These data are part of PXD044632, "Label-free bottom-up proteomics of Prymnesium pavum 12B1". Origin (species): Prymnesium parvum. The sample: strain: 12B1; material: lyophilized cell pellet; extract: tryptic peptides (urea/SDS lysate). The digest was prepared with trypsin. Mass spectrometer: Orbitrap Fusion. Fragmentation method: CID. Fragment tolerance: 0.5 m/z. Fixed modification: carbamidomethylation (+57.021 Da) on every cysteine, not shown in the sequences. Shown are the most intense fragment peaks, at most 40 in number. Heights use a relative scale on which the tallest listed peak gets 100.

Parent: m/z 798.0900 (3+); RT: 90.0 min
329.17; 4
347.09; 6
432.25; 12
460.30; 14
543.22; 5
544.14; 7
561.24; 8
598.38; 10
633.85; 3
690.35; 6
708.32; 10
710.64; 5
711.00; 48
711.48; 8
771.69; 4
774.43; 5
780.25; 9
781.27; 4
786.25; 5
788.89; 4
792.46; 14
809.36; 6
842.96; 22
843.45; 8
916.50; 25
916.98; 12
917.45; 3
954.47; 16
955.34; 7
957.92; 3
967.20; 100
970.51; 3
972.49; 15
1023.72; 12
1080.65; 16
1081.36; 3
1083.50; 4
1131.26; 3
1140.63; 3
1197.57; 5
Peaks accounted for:
y(9)+	970.51
y(11)++ +PK	598.38
y(12)++ +A	633.85
y(14)++ +PG	711.00
y(16)++ +TY	842.96
y(17)++ +F	916.50
y(18)++ +T	967.20
y(19)++ +I	1023.72
y(21)++ +TN	1131.26
b(3)+ +MTN	347.09
b(4)+ +I	460.30
b(5)+ +T	561.24
b(6)+ +F	708.32
b(7)+ +T	809.36
b(8)+ +Y	972.49
b(11)+ +PGA	1197.57
b(3)-H2O+	329.17
b(5)-H2O+	543.22
b(5)-NH3+	544.14
b(6)-H2O+	690.35
b(8)-H2O+	954.47
a(4)+	432.25
y(20)++ or y(10)-H2O+	1080.65
Interpretation: MTNITFTYPGAPKPQLTGVTVR
Posterior probability: 99%
Alternatives: none found
Mass error: -5.8 ppm
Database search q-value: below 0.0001
Source protein: ABC transporter domain-containing protein (AB1Y20_005877, A0AB34J0P1)
Position in protein: 663-684
Observed mass: 2391.248 Da
Order taken from the database: T2-N3, P9-G10, P12-K13, P14-R22